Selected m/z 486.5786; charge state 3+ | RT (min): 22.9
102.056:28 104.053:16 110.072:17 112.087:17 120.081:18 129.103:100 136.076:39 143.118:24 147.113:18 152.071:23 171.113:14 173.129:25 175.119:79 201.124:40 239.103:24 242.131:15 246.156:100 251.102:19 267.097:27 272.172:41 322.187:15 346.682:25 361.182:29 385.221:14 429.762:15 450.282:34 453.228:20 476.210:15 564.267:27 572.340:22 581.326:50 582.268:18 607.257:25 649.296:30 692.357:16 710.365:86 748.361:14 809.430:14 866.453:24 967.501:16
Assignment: KTTC(+57.02)TGVEMFRK
P(correct): 99%
Modified residues: carbamidomethylation on C4
Molecular formula: C61H104N18O19S2
Protein: Elongation factor Tu (tuf1, A1B002)
Protein positions: 250-261
Neutral mass: 1456.714 Da
Residues whose order the peaks leave open: K1-T3, F10-R11
Labelled peaks:
102.056 28 imm(E)
104.053 16 imm(M)
110.072 17 n/a
112.087 17 imm(R-NH3)
120.081 18 imm(F)
129.103 100 y(1)-H2O
136.076 39 n/a
143.118 24 n/a
147.113 18 y(1)
152.071 23 n/a
171.113 14 n/a
173.129 25 n/a
175.119 79 n/a
201.124 40 n/a
239.103 24 n/a
242.131 15 n/a
246.156 100 n/a
251.102 19 n/a
267.097 27 n/a
272.172 41 n/a
322.187 15 n/a
346.682 25 y(5)-H2O^2
361.182 29 n/a
385.221 14 n/a
429.762 15 n/a
450.282 34 y(3)
453.228 20 n/a
476.210 15 n/a
564.267 27 y(9)^2
572.340 22 n/a
581.326 50 y(4)
582.268 18 n/a
607.257 25 n/a
649.296 30 b(6)
692.357 16 y(5)-H2O
710.365 86 y(5)
748.361 14 b(7)
809.430 14 y(6)
866.453 24 y(7)
967.501 16 y(8)

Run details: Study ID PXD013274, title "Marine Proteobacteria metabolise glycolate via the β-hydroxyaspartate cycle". The sample originates from Paracoccus denitrificans PD1222. Experimental condition: strain: PD1222; material: cells; time: mid-exponential phase; extract: SDS lysate, tryptic peptides (SP3). Protein cleavage by trypsin. Instrument for these spectra: Q Exactive.